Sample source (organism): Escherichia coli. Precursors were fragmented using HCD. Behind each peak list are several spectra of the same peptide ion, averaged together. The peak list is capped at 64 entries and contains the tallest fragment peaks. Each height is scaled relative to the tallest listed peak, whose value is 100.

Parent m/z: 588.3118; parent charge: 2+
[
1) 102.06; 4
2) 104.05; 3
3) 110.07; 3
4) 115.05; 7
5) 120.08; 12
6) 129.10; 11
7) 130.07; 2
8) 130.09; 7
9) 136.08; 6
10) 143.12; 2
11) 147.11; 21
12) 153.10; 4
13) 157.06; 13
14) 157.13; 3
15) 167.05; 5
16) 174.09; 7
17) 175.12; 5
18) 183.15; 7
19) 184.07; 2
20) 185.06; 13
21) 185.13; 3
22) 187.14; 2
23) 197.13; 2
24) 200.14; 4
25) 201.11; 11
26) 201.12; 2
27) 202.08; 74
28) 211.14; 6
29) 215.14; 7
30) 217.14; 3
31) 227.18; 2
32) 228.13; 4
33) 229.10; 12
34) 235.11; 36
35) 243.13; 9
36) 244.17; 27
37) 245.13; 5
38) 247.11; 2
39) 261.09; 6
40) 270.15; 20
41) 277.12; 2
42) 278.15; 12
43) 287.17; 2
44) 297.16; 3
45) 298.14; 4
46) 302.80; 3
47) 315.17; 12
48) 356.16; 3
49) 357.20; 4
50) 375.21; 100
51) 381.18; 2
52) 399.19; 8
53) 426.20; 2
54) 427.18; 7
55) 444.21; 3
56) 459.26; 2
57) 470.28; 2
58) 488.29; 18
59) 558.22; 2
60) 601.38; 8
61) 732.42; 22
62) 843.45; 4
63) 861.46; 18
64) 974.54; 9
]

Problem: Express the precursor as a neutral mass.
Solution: (m/z − 1.00728) × 2 = 1174.609 Da.

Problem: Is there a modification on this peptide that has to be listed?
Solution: The answer is no.

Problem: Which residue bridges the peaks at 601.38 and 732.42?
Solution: A gap of 131.04 fits methionine (M), residue mass 131.04.

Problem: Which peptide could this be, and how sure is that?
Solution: SNLEMLLPMK [almost certain]

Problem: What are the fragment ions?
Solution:
- y1, 147.11
- y2, 278.15
- y3, 375.21
- y4, 488.29
- y5, 601.38
- y6, 732.42
- y7, 861.46
- y8, 974.54
- b2, 202.08
- b3, 315.17
- b4, 444.21
- y1-H2O, 129.10
- y1-NH3, 130.09
- y3-H2O, 357.20
- y4-H2O, 470.28
- y7-H2O, 843.45
- b2-H2O, 184.07
- b2-NH3, 185.06
- b3-H2O, 297.16
- b3-NH3, 298.14
- b4-H2O, 426.20
- b4-NH3, 427.18
- b5-NH3, 558.22
- a2, 174.09
- a3, 287.17
- LP-CO internal, 183.15
- NL-CO internal, 200.14
- PM-CO internal, 201.11
- LP internal, 211.14
- LE-CO internal, 215.14
- ML-CO internal, 217.14
- LL internal, 227.18
- NL internal, 228.13
- PM internal, 229.10
- LE internal, 243.13
- ML internal, 245.13
- EM internal, 261.09
- Imm-E, 102.06
- Imm-M, 104.05